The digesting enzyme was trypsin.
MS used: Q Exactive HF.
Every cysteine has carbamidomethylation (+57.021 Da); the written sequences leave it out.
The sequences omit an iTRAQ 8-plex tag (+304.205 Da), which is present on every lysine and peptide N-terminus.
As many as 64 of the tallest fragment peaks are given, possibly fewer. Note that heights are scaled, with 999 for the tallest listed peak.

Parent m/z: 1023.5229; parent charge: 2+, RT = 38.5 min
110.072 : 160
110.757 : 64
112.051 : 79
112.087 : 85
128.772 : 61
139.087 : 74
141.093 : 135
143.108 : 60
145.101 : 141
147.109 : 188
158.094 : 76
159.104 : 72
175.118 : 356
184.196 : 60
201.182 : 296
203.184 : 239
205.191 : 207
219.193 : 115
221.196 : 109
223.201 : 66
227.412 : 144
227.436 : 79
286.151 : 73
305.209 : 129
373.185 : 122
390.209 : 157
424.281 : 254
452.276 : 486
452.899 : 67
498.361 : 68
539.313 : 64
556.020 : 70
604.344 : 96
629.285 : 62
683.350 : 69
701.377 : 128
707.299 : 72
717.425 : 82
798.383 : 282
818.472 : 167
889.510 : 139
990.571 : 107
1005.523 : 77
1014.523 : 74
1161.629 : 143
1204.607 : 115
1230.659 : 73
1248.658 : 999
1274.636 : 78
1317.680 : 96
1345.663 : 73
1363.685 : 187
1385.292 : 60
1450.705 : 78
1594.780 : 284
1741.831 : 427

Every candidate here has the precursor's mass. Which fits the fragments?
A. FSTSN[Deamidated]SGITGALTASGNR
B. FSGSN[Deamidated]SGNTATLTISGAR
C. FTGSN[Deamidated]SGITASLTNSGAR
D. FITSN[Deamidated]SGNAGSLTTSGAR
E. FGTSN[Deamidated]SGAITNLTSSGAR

Answer: B

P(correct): 99%
Matched peaks: y1 +R = 175.118; y4 +SGA = 390.209; y6 +TI = 604.344; y7 +L = 717.425; y8 +T = 818.472; y9 +A = 889.510; y10 +T = 990.571; y12 +GN = 1161.629; y13 +S = 1248.658; y14 +N[Deamidated] = 1363.685; y15 +S = 1450.705; y17 +SG = 1594.780; b1 +F = 452.276; b2 +S = 539.313; b5 +GSN[Deamidated] = 798.383; y1-NH3 = 158.094; y3-NH3 = 286.151; y4-NH3 = 373.185; y13-H2O = 1230.659; y14-H2O = 1345.663; a1 = 424.281; precursor-H2O++ = 1014.523; immonium R-NH3 = 112.087